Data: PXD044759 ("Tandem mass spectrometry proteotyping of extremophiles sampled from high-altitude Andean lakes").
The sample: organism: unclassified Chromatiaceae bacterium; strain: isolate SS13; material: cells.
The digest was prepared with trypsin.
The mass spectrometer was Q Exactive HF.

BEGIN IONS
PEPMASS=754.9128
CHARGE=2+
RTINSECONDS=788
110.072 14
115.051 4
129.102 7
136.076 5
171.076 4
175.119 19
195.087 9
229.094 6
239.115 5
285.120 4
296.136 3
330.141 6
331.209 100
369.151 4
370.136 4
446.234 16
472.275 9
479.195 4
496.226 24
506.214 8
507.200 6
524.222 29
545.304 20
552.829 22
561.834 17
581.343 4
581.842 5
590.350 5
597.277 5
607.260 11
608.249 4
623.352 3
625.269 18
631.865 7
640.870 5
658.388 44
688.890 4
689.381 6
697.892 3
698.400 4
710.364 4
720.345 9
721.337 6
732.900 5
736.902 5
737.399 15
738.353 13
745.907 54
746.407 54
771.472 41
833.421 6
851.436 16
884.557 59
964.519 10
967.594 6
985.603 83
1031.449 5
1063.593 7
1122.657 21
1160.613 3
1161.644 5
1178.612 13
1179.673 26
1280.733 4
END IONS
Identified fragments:
110.072 → imm H
115.051 → b2
175.119 → y1
195.087 → int(GH)
229.094 → b3
239.115 → int(HT)
296.136 → int(TGH)
330.141 → b4
331.209 → y3
369.151 → b5-H2O
370.136 → b5-NH3
446.234 → y4
496.226 → a6
506.214 → b6-H2O
524.222 → b6
552.829 → y10-H2O(2+)
561.834 → y10(2+)
581.343 → y11-H2O(2+)
581.842 → y11-H2O(2+) M+1
590.350 → y11(2+)
597.277 → a7
607.260 → b7-H2O
625.269 → b7
631.865 → y12-H2O(2+)
640.870 → y12(2+)
658.388 → y6
688.890 → y13-H2O(2+)
689.381 → y13-NH3(2+)
697.892 → y13(2+)
698.400 → y13(2+) M+1
720.345 → b8-H2O
738.353 → b8
745.907 → precursor-H2O(2+)
746.407 → precursor-H2O(2+) M+1
771.472 → y7
833.421 → b9-H2O
851.436 → b9
884.557 → y8
967.594 → y9-H2O
985.603 → y9
1063.593 → b11
1122.657 → y10
1160.613 → b12-H2O
1178.612 → b12
1179.673 → y11
1280.733 → y12
Match: GGNTGHTLIVIDGVR
Estimated probability: 60%
Also possible: GGNTGHTLVIIDGVR (15%); none of these (25%)
These differ by one swap of neighbours.